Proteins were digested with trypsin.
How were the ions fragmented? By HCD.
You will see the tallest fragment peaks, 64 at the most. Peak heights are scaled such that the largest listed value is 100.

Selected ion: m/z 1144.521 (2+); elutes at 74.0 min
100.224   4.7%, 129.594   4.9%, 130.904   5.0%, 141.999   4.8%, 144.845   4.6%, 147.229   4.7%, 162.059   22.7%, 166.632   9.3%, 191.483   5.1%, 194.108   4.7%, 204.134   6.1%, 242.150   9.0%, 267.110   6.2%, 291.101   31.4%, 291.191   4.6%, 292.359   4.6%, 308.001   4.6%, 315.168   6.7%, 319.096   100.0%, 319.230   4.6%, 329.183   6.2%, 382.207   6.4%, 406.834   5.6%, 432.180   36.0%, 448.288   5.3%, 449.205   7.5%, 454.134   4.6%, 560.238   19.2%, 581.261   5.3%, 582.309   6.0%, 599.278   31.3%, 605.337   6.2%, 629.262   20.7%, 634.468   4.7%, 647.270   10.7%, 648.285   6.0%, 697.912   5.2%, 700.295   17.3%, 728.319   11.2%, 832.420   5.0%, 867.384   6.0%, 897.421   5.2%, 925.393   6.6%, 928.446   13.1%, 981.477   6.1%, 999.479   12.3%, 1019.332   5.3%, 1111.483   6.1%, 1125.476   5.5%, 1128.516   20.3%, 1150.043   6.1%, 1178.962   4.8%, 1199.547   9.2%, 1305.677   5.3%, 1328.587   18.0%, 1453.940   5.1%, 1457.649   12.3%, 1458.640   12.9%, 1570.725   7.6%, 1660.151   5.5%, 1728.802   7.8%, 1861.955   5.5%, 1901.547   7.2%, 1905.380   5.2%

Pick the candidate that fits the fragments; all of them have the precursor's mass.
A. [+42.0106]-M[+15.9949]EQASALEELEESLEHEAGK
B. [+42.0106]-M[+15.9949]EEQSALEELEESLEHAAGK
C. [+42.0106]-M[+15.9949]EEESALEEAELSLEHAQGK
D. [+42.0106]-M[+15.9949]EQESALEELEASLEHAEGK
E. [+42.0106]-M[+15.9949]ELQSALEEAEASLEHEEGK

Select E ([+42.0106]-M[+15.9949]ELQSALEEAEASLEHEEGK). Matched b and y ions: 4 for A, 2 for B, 2 for C, 2 for D and 15 for E.

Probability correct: 0.99
What each peak is: 319.10 (b2), 432.18 (b3), 291.10 (a2), 599.28 (y5), 162.06 (a1), 629.26 (b5-H2O), 1128.52 (y10), 560.24 (b4), 1328.59 (y12), 700.30 (b6-H2O), 928.45 (y8), 1458.64 (y13 isotope), 999.48 (y9), 1457.65 (y13), 728.32 (y6), 647.27 (b5), 1199.55 (y11), 242.15 (int(LQ)), 1728.80 (y16), 1570.73 (y14), 315.17 (y3-H2O), 267.11 (int(EH)), 329.18 (int(LQS)), 1111.48 (y10-NH3), 204.13 (y2)